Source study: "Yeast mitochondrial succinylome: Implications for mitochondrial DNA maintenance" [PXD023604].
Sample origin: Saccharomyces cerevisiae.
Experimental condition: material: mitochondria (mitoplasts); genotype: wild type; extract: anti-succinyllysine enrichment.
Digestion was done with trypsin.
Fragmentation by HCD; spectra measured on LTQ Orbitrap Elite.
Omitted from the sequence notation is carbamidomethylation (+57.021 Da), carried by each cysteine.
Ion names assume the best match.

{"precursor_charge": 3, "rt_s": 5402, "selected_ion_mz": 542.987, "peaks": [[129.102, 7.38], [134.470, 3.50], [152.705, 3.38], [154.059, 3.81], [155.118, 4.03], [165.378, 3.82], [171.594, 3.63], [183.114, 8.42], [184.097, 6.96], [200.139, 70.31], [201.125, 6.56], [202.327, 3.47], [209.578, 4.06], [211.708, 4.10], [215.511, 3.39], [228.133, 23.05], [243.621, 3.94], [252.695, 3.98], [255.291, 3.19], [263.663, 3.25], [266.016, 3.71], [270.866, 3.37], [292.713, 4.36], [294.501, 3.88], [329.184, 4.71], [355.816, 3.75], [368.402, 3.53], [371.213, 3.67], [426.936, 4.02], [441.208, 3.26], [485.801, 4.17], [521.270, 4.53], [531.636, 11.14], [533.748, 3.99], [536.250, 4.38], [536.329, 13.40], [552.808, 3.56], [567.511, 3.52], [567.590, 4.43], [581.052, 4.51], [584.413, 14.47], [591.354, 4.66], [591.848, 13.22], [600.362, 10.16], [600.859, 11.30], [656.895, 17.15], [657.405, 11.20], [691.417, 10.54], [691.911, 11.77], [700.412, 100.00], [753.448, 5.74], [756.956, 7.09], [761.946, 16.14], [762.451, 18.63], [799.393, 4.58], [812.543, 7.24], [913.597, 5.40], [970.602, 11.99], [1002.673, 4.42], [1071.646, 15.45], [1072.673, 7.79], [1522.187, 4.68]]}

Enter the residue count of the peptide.
Peptide length = 14 residues.

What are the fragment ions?
y5 = 584.41 | y5(2+) = 292.71 | y8 +GTK[Succinyl] = 970.60 | y8(2+) = 485.80 | y9 +T = 1071.65 | y9(2+) = 536.33 | y10(2+) +Q = 600.36 | y11(2+) +L = 656.90 | y12(2+) +S = 700.41 | y13(2+) +L = 756.96 | b2 +NL = 228.13 | y1-H2O = 129.10 | y10-H2O(2+) = 591.35 | y10-NH3(2+) = 591.85 | y12-H2O(2+) = 691.42 | y12-NH3(2+) = 691.91 | a2 = 200.14 | int(LS-H2O) = 183.11 | int(LS) = 201.13 | int(SLQ) = 329.18 | y10(2+) 13C = 600.86

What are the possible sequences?
NLSLQTGTK[Succinyl]PVLKK
Match confidence: 98%

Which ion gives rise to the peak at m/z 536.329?
The identity of the m/z 536.329 peak is y9(2+): the last 9 residues (TGTKPVLKK), charge 2+.

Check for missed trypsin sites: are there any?
1 found, after K13.

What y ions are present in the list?
y5, y8, y9, y10, y11, y12 and y13.

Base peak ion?
m/z 700.412 corresponds to y12(2+), i.e. the last 12 residues (SLQTGTKPVLKK), charge 2+.